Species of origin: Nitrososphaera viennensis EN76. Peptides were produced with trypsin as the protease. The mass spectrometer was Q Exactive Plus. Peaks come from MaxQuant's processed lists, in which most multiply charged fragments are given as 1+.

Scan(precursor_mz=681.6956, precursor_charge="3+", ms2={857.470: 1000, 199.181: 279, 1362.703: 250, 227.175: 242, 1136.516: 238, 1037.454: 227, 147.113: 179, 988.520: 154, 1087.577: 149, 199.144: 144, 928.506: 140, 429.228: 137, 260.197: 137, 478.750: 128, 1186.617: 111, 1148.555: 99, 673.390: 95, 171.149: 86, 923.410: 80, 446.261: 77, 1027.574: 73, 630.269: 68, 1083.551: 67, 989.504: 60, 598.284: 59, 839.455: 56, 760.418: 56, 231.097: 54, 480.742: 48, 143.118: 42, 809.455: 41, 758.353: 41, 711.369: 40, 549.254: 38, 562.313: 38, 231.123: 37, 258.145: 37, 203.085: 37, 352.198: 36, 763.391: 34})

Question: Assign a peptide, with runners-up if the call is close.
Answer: M[Oxidation]RPNDKVVVMPSGAVGEIK, 99%

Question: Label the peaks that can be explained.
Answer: y1 147.113; int(VV-CO) 171.149; int(VV) 199.144; y2 260.197; y4-NH3 429.228; y4 446.261; b8 2+ 478.750; b5 630.269; y7 673.390; b6 758.353; y8 760.418; y9-H2O 839.455; y9 857.470; y10 988.520; y11 1087.577; b10 1186.617

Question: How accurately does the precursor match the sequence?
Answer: Error in ppm: -0.1 (calculated m/z 681.6957).

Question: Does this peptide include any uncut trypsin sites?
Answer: Missed cleavages: 1; C-terminal to K6.